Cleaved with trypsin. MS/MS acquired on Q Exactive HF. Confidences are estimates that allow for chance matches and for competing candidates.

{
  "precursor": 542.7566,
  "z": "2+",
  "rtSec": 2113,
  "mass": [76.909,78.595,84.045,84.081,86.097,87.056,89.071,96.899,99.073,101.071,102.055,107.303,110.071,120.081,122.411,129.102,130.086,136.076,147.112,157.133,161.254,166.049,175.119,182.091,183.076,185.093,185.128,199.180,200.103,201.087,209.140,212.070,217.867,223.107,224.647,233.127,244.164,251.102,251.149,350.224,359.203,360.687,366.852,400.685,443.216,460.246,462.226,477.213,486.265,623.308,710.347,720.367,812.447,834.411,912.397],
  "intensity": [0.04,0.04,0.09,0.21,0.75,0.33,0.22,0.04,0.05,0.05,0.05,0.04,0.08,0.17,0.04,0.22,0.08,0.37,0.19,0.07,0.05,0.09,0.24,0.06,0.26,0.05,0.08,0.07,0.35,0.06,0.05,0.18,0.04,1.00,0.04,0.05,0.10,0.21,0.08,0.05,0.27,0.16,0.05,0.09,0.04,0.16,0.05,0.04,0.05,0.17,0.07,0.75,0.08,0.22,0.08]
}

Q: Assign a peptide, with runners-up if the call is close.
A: SYNPYTPSR - 0.99

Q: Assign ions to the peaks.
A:
  223.107 a2
  720.367 y6
  136.076 imm Y
  87.056 imm N
  359.203 y3
  175.119 y1
  834.411 y7
  251.102 b2
  623.308 y5
  460.246 y4
  360.687 y6(2+)
  185.093 int(PS)

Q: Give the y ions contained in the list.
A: y1, y3, y4, y5, y6 and y7.

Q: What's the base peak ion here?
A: Peak at m/z 223.107, assigned a2: the first 2 residues (SY), charge 1+, minus CO.

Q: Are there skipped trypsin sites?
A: Zero.

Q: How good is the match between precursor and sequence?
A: The computed m/z is 542.7565; the error is therefore +0.1 ppm.